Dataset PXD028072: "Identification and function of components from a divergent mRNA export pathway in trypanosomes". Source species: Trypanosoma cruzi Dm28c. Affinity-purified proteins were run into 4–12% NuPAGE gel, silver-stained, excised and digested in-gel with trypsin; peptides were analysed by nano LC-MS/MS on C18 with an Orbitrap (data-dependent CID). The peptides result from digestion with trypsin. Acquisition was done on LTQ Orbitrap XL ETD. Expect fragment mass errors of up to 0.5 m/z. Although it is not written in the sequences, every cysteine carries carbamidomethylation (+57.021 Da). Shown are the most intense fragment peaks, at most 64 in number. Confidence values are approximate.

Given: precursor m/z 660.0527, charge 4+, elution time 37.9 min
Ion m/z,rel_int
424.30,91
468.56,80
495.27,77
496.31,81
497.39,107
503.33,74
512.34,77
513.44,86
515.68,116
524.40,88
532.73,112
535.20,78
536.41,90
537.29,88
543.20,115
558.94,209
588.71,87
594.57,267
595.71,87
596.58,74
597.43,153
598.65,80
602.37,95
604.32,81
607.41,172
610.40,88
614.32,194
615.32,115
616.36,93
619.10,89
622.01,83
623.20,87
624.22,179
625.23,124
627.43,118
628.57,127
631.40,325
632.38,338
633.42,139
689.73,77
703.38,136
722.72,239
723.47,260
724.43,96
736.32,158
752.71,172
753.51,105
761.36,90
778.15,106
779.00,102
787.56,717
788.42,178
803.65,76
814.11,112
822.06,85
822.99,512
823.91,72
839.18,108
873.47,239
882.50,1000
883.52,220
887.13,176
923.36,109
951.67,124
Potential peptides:
* GHNGQLEEQAEEQAREQAEEQAR (confidence 99%)
Modified residues: none | Precursor error: +0.2 ppm | Matched intensity: 29% | Cleavages seen: 10 of 22 | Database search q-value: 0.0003 | Order taken from the database: G1-L6, E12-A14, R15-Q17, E20-R23
Fragment annotation: 787.56 = y(13)++ | 822.99 = y(14)++ | 632.38 = y(5) | 887.13 = y(15)++ | 607.41 = b(6) | 736.32 = b(7) | 597.43 = b(11)++ | 633.42 = y(5) 13C | 703.38 = y(6) | 951.67 = y(16)++ | 497.39 = b(9)++ | 761.36 = b(14)++ | 503.33 = y(4)